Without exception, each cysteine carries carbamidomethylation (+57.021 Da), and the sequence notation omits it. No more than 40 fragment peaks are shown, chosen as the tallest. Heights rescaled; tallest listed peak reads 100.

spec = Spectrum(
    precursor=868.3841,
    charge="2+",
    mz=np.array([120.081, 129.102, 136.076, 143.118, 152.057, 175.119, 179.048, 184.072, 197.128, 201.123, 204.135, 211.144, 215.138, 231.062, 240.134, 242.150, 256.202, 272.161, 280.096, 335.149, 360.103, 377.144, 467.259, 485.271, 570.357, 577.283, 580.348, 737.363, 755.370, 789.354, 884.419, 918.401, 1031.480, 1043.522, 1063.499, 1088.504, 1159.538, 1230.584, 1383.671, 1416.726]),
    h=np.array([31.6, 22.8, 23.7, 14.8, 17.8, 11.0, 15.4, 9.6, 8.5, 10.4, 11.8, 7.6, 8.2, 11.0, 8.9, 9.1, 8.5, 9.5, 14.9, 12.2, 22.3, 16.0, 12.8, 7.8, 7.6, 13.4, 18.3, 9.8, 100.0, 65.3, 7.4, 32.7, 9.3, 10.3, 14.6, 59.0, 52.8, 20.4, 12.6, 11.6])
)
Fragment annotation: {"y1 +R": 175.119, "y2 +C": 335.149, "y6": 789.354, "y7 +E": 918.401, "y8 +L": 1031.480, "y9 +G": 1088.504, "y10 +A": 1159.538, "y11 +A": 1230.584, "b4": 377.144, "internal AGL": 242.150, "imm. F": 120.081}
Possible sequences:
1) FGGDEAAGLEPDLECR - 0.99
Modifications: only the fixed ones; Chemical formula: C72H110N20O28S; Calculated monoisotopic mass: 1734.7519 Da; Mass error: +1.0 ppm; Intensity explained: 41%; Bond coverage: 9 of 15; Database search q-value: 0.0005; Protein: Alanine--tRNA ligase, cytoplasmic (Aars1, Q8BGQ7); Protein positions: 138-153; Observed mass: 1734.754 Da; Peptide ends: one end was not made by the enzyme

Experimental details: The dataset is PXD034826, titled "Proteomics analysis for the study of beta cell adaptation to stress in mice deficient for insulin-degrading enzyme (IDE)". The biological source of the sample is Mus musculus. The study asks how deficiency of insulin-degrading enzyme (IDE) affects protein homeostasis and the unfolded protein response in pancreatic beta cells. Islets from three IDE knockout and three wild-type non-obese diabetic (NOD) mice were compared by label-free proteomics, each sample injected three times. Digest: trypsin. Instrument used: timsTOF. Fragment m/z values are singly charged equivalents where a charge could be assigned, and as recorded otherwise.